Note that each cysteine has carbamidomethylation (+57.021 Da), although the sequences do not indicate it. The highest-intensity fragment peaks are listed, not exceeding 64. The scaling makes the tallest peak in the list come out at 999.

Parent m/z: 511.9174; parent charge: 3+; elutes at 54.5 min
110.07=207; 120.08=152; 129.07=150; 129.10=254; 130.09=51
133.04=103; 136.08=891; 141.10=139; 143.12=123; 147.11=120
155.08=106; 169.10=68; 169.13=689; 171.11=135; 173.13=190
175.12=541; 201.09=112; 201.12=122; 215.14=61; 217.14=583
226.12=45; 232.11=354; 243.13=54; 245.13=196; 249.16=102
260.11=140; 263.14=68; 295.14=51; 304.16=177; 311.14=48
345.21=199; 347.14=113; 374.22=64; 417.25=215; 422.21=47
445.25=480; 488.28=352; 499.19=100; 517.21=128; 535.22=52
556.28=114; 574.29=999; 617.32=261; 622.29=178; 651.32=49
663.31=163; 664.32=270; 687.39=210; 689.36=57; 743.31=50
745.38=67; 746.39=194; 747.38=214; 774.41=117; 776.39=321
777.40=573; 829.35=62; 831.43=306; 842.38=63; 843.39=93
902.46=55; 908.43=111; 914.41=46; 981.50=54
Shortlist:
- CVSSTPAGSIEAQAR (very high)
Chemical formula: C61H104N20O24S
Precursor error: +3.3 ppm
Backbone bonds with an ion: 10 of 14
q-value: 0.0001
Species: Mus musculus
Precursor neutral mass: 1532.730 Da
Residues whose order the peaks leave open: C1-V2, S4-T5, S9-I10, Q13-A14
Peak labels:
- 133.04: a1
- 175.12: y1
- 226.12: PAG internal
- 232.11: a2
- 260.11: b2
- 347.14: b3
- 374.22: y3
- 445.25: y4
- 517.21: b5-H2O
- 535.22: b5
- 556.28: y5-H2O
- 574.29: y5
- 774.41: y7
- 829.35: b9-H2O
- 831.43: y8
- 902.46: y9

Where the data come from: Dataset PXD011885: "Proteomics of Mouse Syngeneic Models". The sample was prepared from Mus musculus. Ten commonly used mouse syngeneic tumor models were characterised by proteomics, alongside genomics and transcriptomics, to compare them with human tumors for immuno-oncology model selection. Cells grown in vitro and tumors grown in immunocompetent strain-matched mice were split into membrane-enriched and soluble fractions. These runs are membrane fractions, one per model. The sample: strain: 4T1; tumor type: breast cancer; extract: membrane-enriched fraction. Protein cleavage by trypsin. Fragment spectra were generated by HCD and measured on Q Exactive.